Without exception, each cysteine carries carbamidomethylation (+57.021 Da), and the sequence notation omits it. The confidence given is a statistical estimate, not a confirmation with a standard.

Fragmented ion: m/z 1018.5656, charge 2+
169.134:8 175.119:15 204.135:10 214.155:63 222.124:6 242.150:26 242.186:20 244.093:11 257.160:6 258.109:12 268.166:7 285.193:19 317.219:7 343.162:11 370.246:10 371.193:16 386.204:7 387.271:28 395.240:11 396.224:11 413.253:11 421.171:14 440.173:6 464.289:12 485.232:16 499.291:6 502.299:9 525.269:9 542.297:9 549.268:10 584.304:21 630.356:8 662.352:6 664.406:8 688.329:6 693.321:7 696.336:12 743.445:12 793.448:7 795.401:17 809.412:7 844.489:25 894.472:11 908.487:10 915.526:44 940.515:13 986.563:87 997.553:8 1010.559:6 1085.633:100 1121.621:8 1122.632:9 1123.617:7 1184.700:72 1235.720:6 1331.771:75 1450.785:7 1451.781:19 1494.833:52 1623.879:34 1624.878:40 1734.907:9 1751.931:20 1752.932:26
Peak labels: 175.119 -> y1; 387.271 -> y3; 502.299 -> y4; 630.356 -> y5; 743.445 -> y6; 844.489 -> y7; 915.526 -> y8; 986.563 -> y9; 1085.633 -> y10; 1184.700 -> y11; 1331.771 -> y12; 1494.833 -> y13; 1623.879 -> y14; 1751.931 -> y15; 940.515 -> y16^2; 285.193 -> b2; 413.253 -> b3; 542.297 -> b4; 370.246 -> y3-NH3; 1734.907 -> y15-NH3; 268.166 -> b2-NH3; 395.240 -> b3-H2O; 396.224 -> b3-NH3; 525.269 -> b4-NH3; 688.329 -> b5-NH3; 214.155 -> int(LQ-CO); 242.150 -> int(LQ); 244.093 -> int(QD); 257.160 -> int(KQ); 258.109 -> int(QE); 343.162 -> int(QDV); 386.204 -> int(KQE); 421.171 -> int(QEY); 549.268 -> int(KQEY); 1624.878 -> y14 isotope; 1752.932 -> y15 isotope
Rank 1: [+43.0058]-LKQEYFVVAATLQDVIR, probability 90%
Mods: carbamylation on the N-terminus | Chemical formula: C93H150N24O27 | Theoretical neutral mass: 2035.1102 Da | Share of listed intensity explained: 77% | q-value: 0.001 | Observed mass: 2035.117 Da | Stretches of unproven order: V15-I16

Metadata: Taxon: Sus scrofa domesticus. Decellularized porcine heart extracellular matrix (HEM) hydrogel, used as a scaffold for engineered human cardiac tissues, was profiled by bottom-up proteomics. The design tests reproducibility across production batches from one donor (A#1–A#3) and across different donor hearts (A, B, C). Sample conditions: material: decellularized heart extracellular matrix hydrogel. The peptides come from proteins digested with trypsin. For these measurements the instrument was Q Exactive HF and fragmentation was done by HCD.